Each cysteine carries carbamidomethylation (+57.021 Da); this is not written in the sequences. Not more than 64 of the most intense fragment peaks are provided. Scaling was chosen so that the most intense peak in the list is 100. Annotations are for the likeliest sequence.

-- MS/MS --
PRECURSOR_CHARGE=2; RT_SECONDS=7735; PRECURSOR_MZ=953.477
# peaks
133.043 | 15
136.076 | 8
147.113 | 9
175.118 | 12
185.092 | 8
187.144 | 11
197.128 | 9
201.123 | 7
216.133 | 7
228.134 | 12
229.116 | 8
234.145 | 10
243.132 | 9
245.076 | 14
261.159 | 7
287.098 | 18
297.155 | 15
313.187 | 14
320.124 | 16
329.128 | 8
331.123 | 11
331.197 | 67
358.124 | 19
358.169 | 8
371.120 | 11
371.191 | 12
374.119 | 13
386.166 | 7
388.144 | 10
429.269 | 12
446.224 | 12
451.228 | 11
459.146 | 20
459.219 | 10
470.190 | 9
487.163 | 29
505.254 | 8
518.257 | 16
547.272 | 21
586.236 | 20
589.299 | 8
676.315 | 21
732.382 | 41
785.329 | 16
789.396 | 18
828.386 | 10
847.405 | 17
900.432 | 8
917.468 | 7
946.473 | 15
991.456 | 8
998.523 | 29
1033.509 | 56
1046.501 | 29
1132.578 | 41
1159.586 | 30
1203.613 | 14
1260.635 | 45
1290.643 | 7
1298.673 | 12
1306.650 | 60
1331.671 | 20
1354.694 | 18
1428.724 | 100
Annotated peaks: 147.113 (y1+) | 234.145 (y2+) | 331.197 (y3+) | 446.224 (y4+) | 547.272 (y5+) | 676.315 (y6+) | 789.396 (y7+) | 1046.501 (y9+) | 1159.586 (y10+) | 1306.650 (y11+) | 216.133 (y2-H2O+) | 313.187 (y3-H2O+) | 900.432 (y8-NH3+) | 197.128 (b2-H2O+) | 187.144 (a2+) | 287.098 (int NDG) | 331.123 (int TND) | 371.191 (int LEQ) | 386.166 (int NDGV) | 388.144 (int TNDG) | 518.257 (int FLEQ)
Plausible peptides:
#1 ITNDGVFLEQLETDPSK | confident
Intensity explained: 34%; Measured neutral mass: 1904.939 Da
Probable second peptide in the scan: DGFCPAGAVSVDNICVAR (2+), giving 175.118 (y1+) | 320.124 (b3+) | 505.254 (y4+) | 732.382 (y6+) | 847.405 (y7+) | 946.473 (y8+) | 1033.509 (y9+) | 1132.578 (y10+) | 1203.613 (y11+) | 1260.635 (y12+) | 1331.671 (y13+) | 1428.724 (y14+)

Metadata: Sample organism: Schistosoma mansoni. Experimental condition: material: male head; time: adult, 45 days after mouse infection; sex: male. Enzymatic digestion was performed using trypsin.